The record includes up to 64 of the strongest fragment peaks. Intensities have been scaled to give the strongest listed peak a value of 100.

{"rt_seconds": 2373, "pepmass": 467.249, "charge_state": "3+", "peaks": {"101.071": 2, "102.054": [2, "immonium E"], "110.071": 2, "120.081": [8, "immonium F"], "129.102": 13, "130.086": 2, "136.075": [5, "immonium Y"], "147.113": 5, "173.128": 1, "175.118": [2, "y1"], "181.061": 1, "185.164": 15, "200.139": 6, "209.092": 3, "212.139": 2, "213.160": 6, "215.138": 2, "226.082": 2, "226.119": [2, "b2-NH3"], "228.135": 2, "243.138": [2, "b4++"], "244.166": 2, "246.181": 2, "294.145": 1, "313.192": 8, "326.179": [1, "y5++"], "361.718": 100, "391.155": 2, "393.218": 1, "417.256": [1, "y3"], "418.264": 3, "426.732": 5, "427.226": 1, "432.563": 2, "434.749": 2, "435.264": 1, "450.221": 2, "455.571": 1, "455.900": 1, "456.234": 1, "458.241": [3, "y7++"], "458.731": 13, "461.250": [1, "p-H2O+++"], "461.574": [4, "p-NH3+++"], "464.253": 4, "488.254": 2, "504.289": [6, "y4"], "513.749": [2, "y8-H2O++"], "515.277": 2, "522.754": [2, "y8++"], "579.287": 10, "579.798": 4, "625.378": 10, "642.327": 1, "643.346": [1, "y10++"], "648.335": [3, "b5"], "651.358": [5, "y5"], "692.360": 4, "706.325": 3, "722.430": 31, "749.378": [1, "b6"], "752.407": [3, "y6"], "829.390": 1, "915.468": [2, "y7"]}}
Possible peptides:
1. NKLEYTFSNKR [near certain]
Molecular formula: C62H98N18O19; Calculated mass: 1398.7256 Da; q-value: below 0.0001; Stretches of unproven order: K2-L3, N9-K10

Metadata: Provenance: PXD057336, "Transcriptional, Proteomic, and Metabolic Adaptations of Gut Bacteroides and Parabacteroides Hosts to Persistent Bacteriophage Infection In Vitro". The digesting enzyme was trypsin. Instrument = Orbitrap Exploris 480; fragmentation = HCD.